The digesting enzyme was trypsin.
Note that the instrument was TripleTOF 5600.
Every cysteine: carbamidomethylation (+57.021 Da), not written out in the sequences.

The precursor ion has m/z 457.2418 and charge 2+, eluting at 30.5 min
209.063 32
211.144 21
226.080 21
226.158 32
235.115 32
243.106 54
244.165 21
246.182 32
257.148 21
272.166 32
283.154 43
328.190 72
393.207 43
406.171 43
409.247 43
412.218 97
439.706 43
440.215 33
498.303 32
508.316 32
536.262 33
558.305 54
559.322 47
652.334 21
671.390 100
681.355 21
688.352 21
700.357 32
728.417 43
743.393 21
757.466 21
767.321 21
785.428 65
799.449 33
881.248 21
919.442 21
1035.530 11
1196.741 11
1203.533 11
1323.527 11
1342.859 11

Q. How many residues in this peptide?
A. 7 residues.

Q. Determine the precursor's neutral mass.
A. 912.469 Da, where the mass equals 2 times (m/z − 1.00728).

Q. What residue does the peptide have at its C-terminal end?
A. Lysine, i.e. K.

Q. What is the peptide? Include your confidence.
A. NQYVYVK (0.98)

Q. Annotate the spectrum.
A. 226.080 is b2-NH3, 243.106 is b2, 246.182 is y2, 406.171 is b3, 409.247 is y3, 508.316 is y4, 799.449 is y6

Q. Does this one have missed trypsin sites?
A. Zero missed sites.

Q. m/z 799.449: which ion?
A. That's y6 at m/z 799.449, in other words the last 6 residues (QYVYVK), charge 1+.